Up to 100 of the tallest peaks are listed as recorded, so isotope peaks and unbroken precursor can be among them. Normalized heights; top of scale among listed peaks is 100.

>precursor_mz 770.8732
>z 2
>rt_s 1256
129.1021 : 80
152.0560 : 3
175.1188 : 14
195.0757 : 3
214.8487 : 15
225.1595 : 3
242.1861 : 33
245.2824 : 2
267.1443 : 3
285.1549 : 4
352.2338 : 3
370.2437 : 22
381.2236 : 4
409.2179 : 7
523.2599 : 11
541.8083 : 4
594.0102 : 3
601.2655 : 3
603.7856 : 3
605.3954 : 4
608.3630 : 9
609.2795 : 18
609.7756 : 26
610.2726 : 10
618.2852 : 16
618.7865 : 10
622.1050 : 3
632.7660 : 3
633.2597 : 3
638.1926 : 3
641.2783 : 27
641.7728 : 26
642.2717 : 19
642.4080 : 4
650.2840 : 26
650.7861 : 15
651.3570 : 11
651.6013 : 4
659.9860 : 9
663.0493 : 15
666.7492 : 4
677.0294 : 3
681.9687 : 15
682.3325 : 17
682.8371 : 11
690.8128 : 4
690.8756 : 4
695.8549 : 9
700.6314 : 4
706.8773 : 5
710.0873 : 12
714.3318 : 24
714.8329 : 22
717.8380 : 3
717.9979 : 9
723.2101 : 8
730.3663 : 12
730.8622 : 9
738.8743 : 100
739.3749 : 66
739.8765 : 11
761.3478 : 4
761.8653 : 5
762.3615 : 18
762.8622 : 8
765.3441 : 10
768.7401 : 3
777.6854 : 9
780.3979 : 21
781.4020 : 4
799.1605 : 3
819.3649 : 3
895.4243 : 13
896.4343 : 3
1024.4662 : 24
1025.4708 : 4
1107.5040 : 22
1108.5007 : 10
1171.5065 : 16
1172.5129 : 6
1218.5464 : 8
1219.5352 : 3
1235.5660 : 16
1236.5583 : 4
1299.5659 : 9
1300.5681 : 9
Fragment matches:
175.12  y1 +R
409.22  y3 +SF
523.26  y4 +N
651.36  y5 +K
780.40  y6 +E
895.42  y7 +D
1024.47  y8 +E
1171.51  y9 +M(+15.99)
1299.57  y10 +Q
650.28  y10++
714.33  y11++ +K
242.19  b2 +LK
370.24  b3 +Q
761.35  b6 +M(+15.99)ED
1107.50  y9-CH4SO
1235.57  y10-CH4SO
618.29  y10-CH4SO++
641.28  y10-H2O++
682.33  y11-CH4SO++
225.16  b2-NH3
352.23  b3-H2O
738.87  parent-CH4SO++
761.87  parent-H2O++
762.36  parent-NH3++
618.79  y10-CH4SO++ M+1
650.79  y10++ M+1
682.84  y11-CH4SO++ M+1
714.83  y11++ M+1
739.37  parent-CH4SO++ M+1
739.88  parent-CH4SO++ M+2
762.86  parent-NH3++ M+1
781.40  y6 M+1
896.43  y7 M+1
1025.47  y8 M+1
1108.50  y9-CH4SO M+1
1172.51  y9 M+1
1300.57  y10 M+1
Best hit: LKQM(+15.99)EDEKNSFR
Confidence: 99%
Explained intensity: 60% | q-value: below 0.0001

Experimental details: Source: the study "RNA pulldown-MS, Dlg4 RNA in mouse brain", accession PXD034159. Sample organism: Mus musculus. Conditions of this sample: material: brain lysate; extract: RNA pulldown eluate (biotin elution). The proteins were cleaved with trypsin. The mass spectrometer used for acquisition was Q Exactive HF.